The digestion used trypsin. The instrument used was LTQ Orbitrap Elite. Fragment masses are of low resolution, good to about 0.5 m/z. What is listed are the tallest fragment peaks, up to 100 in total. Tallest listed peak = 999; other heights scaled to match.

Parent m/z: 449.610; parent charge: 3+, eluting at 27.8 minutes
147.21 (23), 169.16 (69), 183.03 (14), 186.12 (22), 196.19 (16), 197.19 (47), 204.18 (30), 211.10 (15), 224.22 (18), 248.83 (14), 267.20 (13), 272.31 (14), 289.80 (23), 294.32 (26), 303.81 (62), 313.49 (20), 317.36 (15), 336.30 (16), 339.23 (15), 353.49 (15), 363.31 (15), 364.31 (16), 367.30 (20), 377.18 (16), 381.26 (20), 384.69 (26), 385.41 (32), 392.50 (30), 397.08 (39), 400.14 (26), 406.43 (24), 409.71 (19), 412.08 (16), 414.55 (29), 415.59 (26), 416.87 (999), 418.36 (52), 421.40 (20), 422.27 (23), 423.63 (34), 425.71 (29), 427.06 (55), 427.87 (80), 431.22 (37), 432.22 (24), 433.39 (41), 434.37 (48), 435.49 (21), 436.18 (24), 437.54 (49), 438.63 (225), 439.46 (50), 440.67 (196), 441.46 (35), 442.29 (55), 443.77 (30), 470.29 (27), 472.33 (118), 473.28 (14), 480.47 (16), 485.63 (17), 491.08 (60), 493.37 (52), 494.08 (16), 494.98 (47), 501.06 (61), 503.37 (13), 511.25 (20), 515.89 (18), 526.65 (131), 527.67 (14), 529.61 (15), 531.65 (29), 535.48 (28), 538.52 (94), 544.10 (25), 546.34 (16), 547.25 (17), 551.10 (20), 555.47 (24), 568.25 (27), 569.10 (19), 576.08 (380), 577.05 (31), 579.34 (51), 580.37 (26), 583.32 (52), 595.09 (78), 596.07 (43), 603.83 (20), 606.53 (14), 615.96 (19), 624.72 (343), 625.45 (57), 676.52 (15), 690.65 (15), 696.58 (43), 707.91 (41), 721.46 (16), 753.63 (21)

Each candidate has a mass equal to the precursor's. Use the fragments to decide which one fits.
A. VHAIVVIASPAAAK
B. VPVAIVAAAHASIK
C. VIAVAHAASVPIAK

B, sequence VPVAIVAAAHASIK. A count of matched b and y ions gives 11 for A, 17 for B and 6 for C.

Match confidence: 99%
Identified fragments:
147.21 → y1+
418.36 → y4+
555.47 → y5+
526.65 → y11++
576.08 → y12++
624.72 → y13++
416.87 → y13+++
197.19 → b2+
579.34 → b6+
169.16 → a2+
580.37 → b6+ isotope